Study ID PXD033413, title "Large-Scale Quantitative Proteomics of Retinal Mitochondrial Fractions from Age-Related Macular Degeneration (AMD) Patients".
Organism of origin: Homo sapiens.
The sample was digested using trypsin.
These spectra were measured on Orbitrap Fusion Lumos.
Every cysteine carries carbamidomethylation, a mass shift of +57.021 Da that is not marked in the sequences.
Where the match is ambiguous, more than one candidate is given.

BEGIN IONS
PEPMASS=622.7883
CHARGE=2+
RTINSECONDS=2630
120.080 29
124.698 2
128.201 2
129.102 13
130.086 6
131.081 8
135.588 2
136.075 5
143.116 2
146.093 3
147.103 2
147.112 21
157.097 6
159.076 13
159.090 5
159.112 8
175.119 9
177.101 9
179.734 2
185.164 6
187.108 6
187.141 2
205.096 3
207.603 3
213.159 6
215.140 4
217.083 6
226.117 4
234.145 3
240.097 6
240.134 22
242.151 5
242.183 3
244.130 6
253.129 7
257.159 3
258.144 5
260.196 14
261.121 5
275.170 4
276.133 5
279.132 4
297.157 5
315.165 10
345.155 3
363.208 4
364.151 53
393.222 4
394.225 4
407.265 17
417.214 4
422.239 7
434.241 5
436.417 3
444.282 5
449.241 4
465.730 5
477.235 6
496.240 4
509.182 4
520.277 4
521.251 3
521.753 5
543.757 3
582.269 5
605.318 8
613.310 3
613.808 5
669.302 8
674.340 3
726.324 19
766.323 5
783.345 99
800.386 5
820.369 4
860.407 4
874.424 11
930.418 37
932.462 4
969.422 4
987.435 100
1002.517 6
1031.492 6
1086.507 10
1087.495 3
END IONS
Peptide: ASVGFGGSCFQK (99%)
Intensity explained: 61% | Cleavages seen: 10 of 11 | Protein: UDP-glucose 6-dehydrogenase (UGDH, O60701) | Protein positions: 268-279 | Observed mass: 1243.562 Da
Peak identities: 147.112 is y(1); 275.170 is y(2); 422.239 is y(3); 582.269 is y(4); 669.302 is y(5); 726.324 is y(6); 783.345 is y(7); 930.418 is y(8); 987.435 is y(9); 1086.507 is y(10); 543.757 is y(10)²⁺; 159.076 is b(2); 258.144 is b(3); 315.165 is b(4); 129.102 is y(1)-H2O; 130.086 is y(1)-NH3; 257.159 is y(2)-H2O; 766.323 is y(7)-NH3; 969.422 is y(9)-H2O; 240.134 is b(3)-H2O; 297.157 is b(4)-H2O; 131.081 is a(2); 157.097 is int VG; 159.112 is int SV-CO; 177.101 is int GF-CO; 187.108 is int SV; 205.096 is int GF; 226.117 is int SVG-H2O; 244.130 is int SVG; 276.133 is int FQ; 120.080 is immonium F